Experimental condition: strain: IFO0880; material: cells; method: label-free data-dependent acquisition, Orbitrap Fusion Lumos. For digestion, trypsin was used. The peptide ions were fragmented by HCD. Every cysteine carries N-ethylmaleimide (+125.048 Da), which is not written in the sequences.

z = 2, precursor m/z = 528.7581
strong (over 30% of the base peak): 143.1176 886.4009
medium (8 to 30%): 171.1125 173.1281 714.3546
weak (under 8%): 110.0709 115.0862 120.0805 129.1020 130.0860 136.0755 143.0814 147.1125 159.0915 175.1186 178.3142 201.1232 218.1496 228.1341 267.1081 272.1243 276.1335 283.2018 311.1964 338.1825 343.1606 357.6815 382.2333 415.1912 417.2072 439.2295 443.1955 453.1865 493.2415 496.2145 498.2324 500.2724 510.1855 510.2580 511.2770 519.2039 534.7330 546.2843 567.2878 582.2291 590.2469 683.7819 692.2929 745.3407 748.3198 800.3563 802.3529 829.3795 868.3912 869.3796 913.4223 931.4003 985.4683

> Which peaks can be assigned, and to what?
175.1186 → y1 +R
338.1825 → y2 +Y
439.2295 → y3 +T
567.2878 → y4 +Q
714.3546 → y5 +F
357.6815 → y5++
829.3795 → y6 +D
415.1912 → y6++
886.4009 → y7 +G
985.4683 → y8 +V
493.2415 → y8++
171.1125 → b2 +AV
228.1341 → b3 +G
343.1606 → b4 +D
868.3912 → y7-H2O
869.3796 → y7-NH3
143.1176 → a2
272.1243 → int(VGD)
276.1335 → int(FQ)
120.0805 → imm F
136.0755 → imm Y

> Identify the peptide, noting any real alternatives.
1. AVGDFQTYR [confident]

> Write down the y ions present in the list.
y1, y2, y3, y4, y5, y6, y7 and y8.